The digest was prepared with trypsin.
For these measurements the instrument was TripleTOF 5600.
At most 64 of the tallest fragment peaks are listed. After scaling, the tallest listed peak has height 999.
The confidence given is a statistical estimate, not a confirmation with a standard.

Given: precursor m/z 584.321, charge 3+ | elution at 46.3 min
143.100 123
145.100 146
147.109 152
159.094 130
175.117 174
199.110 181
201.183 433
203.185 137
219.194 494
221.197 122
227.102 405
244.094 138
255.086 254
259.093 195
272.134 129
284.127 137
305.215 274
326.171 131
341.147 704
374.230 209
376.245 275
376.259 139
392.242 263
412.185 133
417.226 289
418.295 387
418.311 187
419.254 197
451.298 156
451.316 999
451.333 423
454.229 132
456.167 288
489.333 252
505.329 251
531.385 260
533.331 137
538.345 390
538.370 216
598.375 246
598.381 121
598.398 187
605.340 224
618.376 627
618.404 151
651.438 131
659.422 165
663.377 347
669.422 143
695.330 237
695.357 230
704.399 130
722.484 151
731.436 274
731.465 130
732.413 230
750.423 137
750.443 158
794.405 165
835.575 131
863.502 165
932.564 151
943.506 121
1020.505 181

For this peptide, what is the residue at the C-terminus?
That is arginine (R).

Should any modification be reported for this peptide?
Yes. On the peptide: an iTRAQ 8-plex tag on the N-terminus.

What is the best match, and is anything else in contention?
[+304.2054]-ALELPEVFMGANR
Conf.: almost certain, 99%
Close rivals: none close

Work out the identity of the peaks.
175.117 y1, 272.134 y2-NH3, 305.215 intact tag, 376.245 b1, 417.226 y4, 489.333 b2, 618.376 b3, 695.330 y6, 731.465 b4, 794.405 y7, 1020.505 y9